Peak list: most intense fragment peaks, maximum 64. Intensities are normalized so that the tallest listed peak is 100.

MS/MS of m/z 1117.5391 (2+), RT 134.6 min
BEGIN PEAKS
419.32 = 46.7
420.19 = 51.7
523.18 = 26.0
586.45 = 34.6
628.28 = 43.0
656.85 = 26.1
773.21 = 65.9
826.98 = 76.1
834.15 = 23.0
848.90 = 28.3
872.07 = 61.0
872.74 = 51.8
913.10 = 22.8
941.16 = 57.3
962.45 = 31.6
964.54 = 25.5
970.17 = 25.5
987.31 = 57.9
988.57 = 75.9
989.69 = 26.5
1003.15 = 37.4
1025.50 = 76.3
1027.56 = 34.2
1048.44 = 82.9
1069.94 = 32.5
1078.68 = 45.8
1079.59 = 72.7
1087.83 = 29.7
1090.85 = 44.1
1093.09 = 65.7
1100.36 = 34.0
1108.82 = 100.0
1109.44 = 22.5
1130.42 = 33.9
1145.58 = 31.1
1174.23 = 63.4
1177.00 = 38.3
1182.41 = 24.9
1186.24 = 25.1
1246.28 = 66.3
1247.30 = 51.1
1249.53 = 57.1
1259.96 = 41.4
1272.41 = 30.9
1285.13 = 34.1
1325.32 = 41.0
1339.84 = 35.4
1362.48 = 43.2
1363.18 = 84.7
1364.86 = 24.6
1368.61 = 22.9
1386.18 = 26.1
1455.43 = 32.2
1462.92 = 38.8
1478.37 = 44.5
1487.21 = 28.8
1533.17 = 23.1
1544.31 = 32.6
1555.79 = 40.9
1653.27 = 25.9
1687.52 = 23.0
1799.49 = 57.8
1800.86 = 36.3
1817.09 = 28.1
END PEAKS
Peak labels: [(419.32, "y3"), (1048.44, "y8"), (1362.48, "y12"), (628.28, "b5"), (987.31, "b8"), (1186.24, "b11"), (970.17, "b8-NH3"), (1368.61, "b13-H2O"), (1108.82, "prec-H2O 2+"), (1109.44, "prec-NH3 2+")]
Best match: [TMT6plex]-NGLGGEDDAAGSLWNEPFR, 90%
Modified residues: a TMT 6/10/11-plex tag on the N-terminus
Molecular formula: C94[13C]4H145N26[15N]O33
Backbone bonds with an ion: 5 of 18
Protein: Non-lysosomal glucosylceramidase (Gba2, Q69ZF3)
Species: Mus musculus

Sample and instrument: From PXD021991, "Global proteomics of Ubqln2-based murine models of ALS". Species in the dataset: Homo sapiens and Mus musculus. Sample details: material: hippocampus; tmt channels: Ubqln2 knockout and wild type littermates mixed; method: TMT10-plex SPS-MS3, Orbitrap Fusion; fraction: 12. Proteins were digested with trypsin. Fragmentation: CID. Fragment masses are of low resolution, good to about 0.5 m/z.